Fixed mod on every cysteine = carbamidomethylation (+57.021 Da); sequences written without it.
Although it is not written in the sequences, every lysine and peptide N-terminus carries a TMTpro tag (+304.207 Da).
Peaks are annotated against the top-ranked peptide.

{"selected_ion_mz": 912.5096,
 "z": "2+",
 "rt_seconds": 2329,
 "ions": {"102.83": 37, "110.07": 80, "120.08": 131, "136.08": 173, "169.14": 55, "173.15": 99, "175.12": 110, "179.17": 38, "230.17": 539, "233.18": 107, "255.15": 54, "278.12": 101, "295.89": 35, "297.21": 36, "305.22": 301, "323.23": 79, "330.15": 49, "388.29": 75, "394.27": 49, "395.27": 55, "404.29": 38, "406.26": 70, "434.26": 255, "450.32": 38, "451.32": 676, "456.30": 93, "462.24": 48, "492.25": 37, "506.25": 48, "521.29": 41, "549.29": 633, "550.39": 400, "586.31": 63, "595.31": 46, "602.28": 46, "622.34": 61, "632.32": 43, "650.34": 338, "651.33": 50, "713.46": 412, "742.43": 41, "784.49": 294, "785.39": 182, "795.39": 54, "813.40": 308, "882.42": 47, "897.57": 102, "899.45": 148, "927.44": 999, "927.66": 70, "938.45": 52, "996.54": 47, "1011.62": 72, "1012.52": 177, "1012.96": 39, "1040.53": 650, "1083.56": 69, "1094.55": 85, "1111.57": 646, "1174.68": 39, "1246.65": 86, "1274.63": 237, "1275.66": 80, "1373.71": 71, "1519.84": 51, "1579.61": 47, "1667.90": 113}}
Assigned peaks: y1 +K 451.32, y2 +V 550.39, y3 +Y 713.46, y4 +A 784.49, y5 +L 897.57, y6 +N 1011.62, y7 +Y 1174.68, b1 +E 434.26, b2 +D 549.29, b3 +T 650.34, b4 +Y 813.40, b5 +N 927.44, b6 +L 1040.53, b7 +A 1111.57, b8 +Y 1274.63, b3-H2O 632.32, b4-H2O 795.39, b7-NH3 1094.55, a1 406.26, a2 521.29, a3 622.34, a5 899.45, a7 1083.56, internal-YN 278.12, internal-TYNL 492.25, immonium Y 136.08, whole tag 305.22
Matches:
#1 EDTYNLAYVK 99%
PTMs: only the fixed ones
Mass error: +4.6 ppm
Matched intensity: 69%
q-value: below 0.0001
From protein: Leukocyte elastase inhibitor (Serpinb9, O08797)
Protein positions: 201-210
Observed mass: 1823.005 Da
Residues whose order the peaks leave open: none

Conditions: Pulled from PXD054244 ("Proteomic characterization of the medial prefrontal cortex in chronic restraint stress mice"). Biological source: Mus musculus. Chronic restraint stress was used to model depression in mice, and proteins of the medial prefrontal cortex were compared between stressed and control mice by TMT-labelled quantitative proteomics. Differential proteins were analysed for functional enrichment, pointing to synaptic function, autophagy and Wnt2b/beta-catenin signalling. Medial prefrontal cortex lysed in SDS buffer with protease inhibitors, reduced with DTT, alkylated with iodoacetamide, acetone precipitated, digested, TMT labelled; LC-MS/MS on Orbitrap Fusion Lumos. Recorded for this sample: material: medial prefrontal cortex. The peptides come from proteins digested with trypsin. MS instrument: Orbitrap Fusion Lumos.